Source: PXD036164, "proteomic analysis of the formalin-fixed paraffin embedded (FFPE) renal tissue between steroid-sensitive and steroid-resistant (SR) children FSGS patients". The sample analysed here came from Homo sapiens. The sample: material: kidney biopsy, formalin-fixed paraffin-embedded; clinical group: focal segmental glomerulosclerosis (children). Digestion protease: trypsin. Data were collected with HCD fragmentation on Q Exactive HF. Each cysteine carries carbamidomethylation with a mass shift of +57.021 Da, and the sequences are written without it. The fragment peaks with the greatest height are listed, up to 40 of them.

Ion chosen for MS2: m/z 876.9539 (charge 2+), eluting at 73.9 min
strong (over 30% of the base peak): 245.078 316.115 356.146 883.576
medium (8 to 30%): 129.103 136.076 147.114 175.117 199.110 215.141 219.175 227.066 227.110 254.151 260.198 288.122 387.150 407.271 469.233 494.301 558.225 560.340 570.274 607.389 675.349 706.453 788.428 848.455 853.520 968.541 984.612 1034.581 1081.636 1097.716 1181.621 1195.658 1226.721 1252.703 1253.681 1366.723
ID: (fo)-SEAANGNLDFVLSFLK 90%
Modified residues: formylation on the N-terminus
Calculated monoisotopic mass: 1751.8730 Da
Share of listed intensity explained: 62%
Backbone bonds with an ion: 14 of 15
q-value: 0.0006
Protein: Leucine-rich PPR motif-containing protein, mitochondrial (LRPPRC, P42704)
Assignments: [(129.10, "y1-H2O"), (147.11, "y1"), (227.07, "b2-H2O"), (245.08, "b2"), (260.20, "y2"), (288.12, "a3"), (316.12, "b3"), (387.15, "b4"), (407.27, "y3"), (494.30, "y4"), (558.23, "b6"), (607.39, "y5"), (675.35, "y12-NH3++"), (706.45, "y6"), (853.52, "y7"), (968.54, "y8"), (1081.64, "y9"), (1195.66, "y10"), (1252.70, "y11"), (1366.72, "y12")]